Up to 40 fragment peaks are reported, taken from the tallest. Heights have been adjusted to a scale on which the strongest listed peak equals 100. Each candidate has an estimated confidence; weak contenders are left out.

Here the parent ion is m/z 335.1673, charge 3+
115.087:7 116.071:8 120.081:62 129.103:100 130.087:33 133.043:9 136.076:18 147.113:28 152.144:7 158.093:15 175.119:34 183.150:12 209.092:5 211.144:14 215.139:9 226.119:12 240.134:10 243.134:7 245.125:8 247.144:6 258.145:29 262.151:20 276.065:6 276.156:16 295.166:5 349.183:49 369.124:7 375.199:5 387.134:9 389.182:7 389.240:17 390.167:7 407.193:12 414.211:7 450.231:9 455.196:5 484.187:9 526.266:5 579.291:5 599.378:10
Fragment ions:
imm. F	120.081
imm. Y	136.076
y1-17	158.093
y1	175.119
y2-17	245.125
y2	262.151
y3	349.183
b3-18	389.182
b3-17	390.167
b3	407.193
y4	450.231
y5-18	579.291
Possible peptides:
* KYDFTSSR: 99%
Modified residues: none
Formula: C44H66N12O15
Theoretical neutral mass: 1002.4771 Da
Precursor error: +3.0 ppm
Explained intensity: 38%
Bonds covered: 5 of 7
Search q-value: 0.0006
From protein: Very-long-chain enoyl-CoA reductase (Tecr, Q9CY27)
Residues whose order the peaks leave open: K1-D3

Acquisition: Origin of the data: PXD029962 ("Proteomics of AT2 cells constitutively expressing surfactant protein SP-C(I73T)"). Sample: Mus musculus. The proteins underwent trypsin digestion. The measurements used Q Exactive HF as the mass spectrometer and HCD for fragmentation.